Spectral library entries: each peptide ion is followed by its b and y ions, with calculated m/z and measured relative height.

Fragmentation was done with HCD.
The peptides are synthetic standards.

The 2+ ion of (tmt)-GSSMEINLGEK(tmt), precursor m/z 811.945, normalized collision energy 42
1. 287.192|0.28 "b1"
2. 374.224|0.35 "b2"
3. 376.276|0.65 "y1"
4. 461.256|0.61 "b3"
5. 505.318|0.13 "y2"
6. 516.300|0.03 "y7++"
7. 562.340|0.41 "y3"
8. 592.296|0.41 "b4"
9. 675.424|0.16 "y4"
10. 721.339|1.00 "b5"
11. 789.467|0.15 "y5"
12. 834.423|0.23 "b6"
13. 902.551|0.06 "y6"
14. 948.466|0.33 "b7"
15. 1031.593|0.03 "y7"
16. 1061.550|0.06 "b8"
17. 1118.571|0.02 "b9"
18. 1247.614|0.02 "b10"
19. 1249.666|0.01 "y9"

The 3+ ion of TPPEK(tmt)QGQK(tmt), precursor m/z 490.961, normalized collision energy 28
1. 199.108|0.13 "b2"
2. 345.211|0.01 "y4++"
3. 376.276|0.05 "y1"
4. 391.734|0.04 "b5++"
5. 455.763|0.08 "b6++"
6. 504.334|0.03 "y2"
7. 523.840|0.08 "y5++"
8. 548.303|0.02 "b8++"
9. 561.356|0.11 "y3"
10. 588.361|0.03 "y6++"
11. 636.887|1.00 "y7++"
12. 685.414|0.02 "y8++"
13. 689.414|0.05 "y4"
14. 782.461|0.02 "b5"

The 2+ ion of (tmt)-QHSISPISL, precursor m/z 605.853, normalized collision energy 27
1. 110.071|0.06 "immonium H"
2. 132.102|0.04 "y1"
3. 219.134|0.24 "y2"
4. 332.218|0.02 "y3"
5. 348.206|0.05 "b4++"
6. 358.229|0.04 "b1"
7. 391.722|0.41 "b5++"
8. 429.271|0.50 "y4"
9. 440.248|0.38 "b6++"
10. 495.288|0.07 "b2"
11. 496.790|1.00 "b7++"
12. 516.303|0.23 "y5"
13. 540.306|0.61 "b8++"
14. 582.320|0.11 "b3"
15. 695.404|0.42 "b4"
16. 782.436|0.80 "b5"
17. 992.573|0.15 "b7"

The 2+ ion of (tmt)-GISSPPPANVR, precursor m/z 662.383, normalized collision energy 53
1. 175.119|0.56 "y1"
2. 274.187|0.12 "y2"
3. 278.664|0.03 "y5++"
4. 287.192|0.96 "b1"
5. 327.190|0.05 "y6++"
6. 375.716|0.02 "y7++"
7. 388.230|0.05 "y3"
8. 400.276|0.41 "b2"
9. 487.308|0.52 "b3"
10. 556.320|0.80 "y5"
11. 574.340|1.00 "b4"
12. 653.373|0.16 "y6"
13. 671.393|0.02 "b5"
14. 750.426|0.14 "y7"
15. 837.458|0.02 "y8"
16. 924.490|0.02 "y9"

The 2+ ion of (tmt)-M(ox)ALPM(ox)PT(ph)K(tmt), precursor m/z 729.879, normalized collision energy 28
1. 376.276|0.79 "y1"
2. 377.206|0.21 "b1"
3. 448.243|0.26 "b2"
4. 561.327|1.00 "b3"
5. 654.343|0.17 "y3"
6. 805.415|0.14 "b5"
7. 898.431|0.25 "y5"
8. 1082.552|0.03 "y7"

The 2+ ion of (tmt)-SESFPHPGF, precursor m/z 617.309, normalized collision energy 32
1. 166.086|0.02 "y1"
2. 223.108|0.03 "y2"
3. 317.202|0.01 "b1"
4. 320.160|0.74 "y3"
5. 446.245|0.05 "b2"
6. 457.219|0.02 "y4"
7. 457.732|0.22 "b6++"
8. 533.277|0.17 "b3"
9. 534.769|0.07 "b8++"
10. 554.272|0.04 "y5"
11. 680.345|1.00 "b4"
12. 777.398|0.16 "b5"
13. 788.373|0.01 "y7"
14. 914.457|0.82 "b6"

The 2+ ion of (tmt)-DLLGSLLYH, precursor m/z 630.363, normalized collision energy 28
1. 156.077|1.00 "y1"
2. 319.140|0.45 "y2"
3. 345.197|0.09 "b1"
4. 432.224|0.07 "y3"
5. 458.281|0.02 "b2"
6. 545.308|0.03 "y4"
7. 571.365|0.08 "b3"
8. 628.387|0.04 "b4"
9. 632.340|0.02 "y5"
10. 715.419|0.15 "b5"
11. 828.503|0.50 "b6"
12. 915.530|0.07 "y8"
13. 941.587|0.97 "b7"
14. 1104.650|0.79 "b8"

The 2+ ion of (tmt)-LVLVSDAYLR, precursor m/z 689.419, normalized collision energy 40
1. 175.119|0.56 "y1"
2. 288.203|0.07 "y2"
3. 343.254|0.60 "b1"
4. 442.323|0.43 "b2"
5. 451.266|0.05 "y3"
6. 522.303|1.00 "y4"
7. 555.407|0.47 "b3"
8. 637.330|0.05 "y5"
9. 654.475|0.23 "b4"
10. 724.362|0.11 "y6"
11. 741.507|0.06 "b5"
12. 823.431|0.12 "y7"
13. 856.534|0.45 "b6"
14. 927.571|0.25 "b7"
15. 936.515|0.20 "y8"
16. 1035.583|0.25 "y9"
17. 1090.635|0.07 "b8"

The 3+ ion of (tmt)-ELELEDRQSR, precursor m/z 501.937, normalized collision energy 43
1. 175.119|0.43 "y1"
2. 262.151|0.18 "y2"
3. 273.659|0.80 "y4++"
4. 331.172|0.62 "y5++"
5. 359.213|0.73 "b1"
6. 390.210|0.39 "y3"
7. 395.694|0.02 "y6++"
8. 452.236|0.29 "y7++"
9. 472.297|0.68 "b2"
10. 516.757|0.04 "y8++"
11. 546.311|0.07 "y4"
12. 557.801|0.05 "b7++"
13. 601.339|1.00 "b3"
14. 621.830|0.02 "b8++"
15. 661.338|0.02 "y5"
16. 665.346|0.07 "b9++"
17. 714.424|0.16 "b4"
18. 843.466|0.10 "b5"
19. 903.464|0.01 "y7"
20. 958.493|0.05 "b6"

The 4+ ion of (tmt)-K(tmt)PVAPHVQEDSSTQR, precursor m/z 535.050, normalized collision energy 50
1. 175.119|0.33 "y1"
2. 294.218|0.39 "b1++"
3. 303.178|0.04 "y2"
4. 342.744|0.11 "b2++"
5. 363.571|0.02 "b6+++"
6. 392.278|0.89 "b3++"
7. 404.225|0.03 "y3"
8. 427.797|1.00 "b4++"
9. 476.323|0.07 "b5++"
10. 491.257|0.04 "y4"
11. 544.853|0.02 "b6++"
12. 578.289|0.24 "y5"
13. 587.428|0.15 "b1"
14. 693.316|0.07 "y6"
15. 783.549|0.03 "b3"
16. 822.359|0.04 "y7"
17. 854.586|0.04 "b4"
18. 950.417|0.03 "y8"
19. 1049.486|0.02 "y9"

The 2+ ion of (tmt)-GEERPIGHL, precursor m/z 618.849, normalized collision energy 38
1. 269.161|0.37 "y2"
2. 287.192|0.07 "b1"
3. 326.182|0.31 "y3"
4. 351.193|0.08 "b4++"
5. 399.719|0.02 "b5++"
6. 416.234|0.29 "b2"
7. 439.266|0.03 "y4"
8. 456.261|0.07 "b6++"
9. 484.772|0.27 "b7++"
10. 536.319|0.34 "y5"
11. 545.277|0.31 "b3"
12. 553.301|1.00 "b8++"
13. 692.420|0.15 "y6"
14. 701.378|0.11 "b4"
15. 821.463|0.28 "y7"
16. 911.515|0.03 "b6"
17. 950.505|0.08 "y8"
18. 968.536|0.10 "b7"